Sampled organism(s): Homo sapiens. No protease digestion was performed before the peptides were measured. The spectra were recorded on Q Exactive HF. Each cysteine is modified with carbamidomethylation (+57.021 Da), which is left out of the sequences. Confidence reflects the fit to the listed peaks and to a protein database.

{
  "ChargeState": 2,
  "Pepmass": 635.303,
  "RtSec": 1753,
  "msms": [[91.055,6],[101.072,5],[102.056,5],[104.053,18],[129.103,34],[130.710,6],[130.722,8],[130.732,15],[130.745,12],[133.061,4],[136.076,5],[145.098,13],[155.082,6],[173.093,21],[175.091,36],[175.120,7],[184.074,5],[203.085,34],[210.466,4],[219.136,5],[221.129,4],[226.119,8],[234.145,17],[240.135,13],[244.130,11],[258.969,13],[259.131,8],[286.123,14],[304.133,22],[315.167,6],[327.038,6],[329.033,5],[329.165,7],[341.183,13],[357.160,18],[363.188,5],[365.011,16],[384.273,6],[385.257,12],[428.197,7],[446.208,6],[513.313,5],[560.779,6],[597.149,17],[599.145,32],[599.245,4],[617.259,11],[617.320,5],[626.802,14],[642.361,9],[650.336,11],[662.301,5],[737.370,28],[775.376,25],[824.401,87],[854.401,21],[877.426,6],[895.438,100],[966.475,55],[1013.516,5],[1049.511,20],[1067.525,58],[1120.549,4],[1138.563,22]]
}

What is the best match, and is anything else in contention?
MATAASSSSLEKS (99%)

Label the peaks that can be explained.
895.438 -> y9+, 824.401 -> y8+, 1067.525 -> y11+, 966.475 -> y10+, 175.091 -> a2+, 203.085 -> b2+, 737.370 -> y7+, 304.133 -> b3+, 1138.563 -> y12+, 173.093 -> internal AT, 1049.511 -> y11-H2O+, 104.053 -> imm(M), 357.160 -> b4-H2O+, 234.145 -> y2+, 286.123 -> b3-H2O+, 145.098 -> internal AT-CO, 650.336 -> y6+, 244.130 -> internal ATA, 226.119 -> internal ATA-H2O, 428.197 -> b5-H2O+, 315.167 -> internal ATAA, 155.082 -> internal AT-H2O, 877.426 -> y9-H2O+, 446.208 -> b5+, 560.779 -> y12-H2O++, 363.188 -> y3+, 102.056 -> imm(E), 1120.549 -> y12-H2O+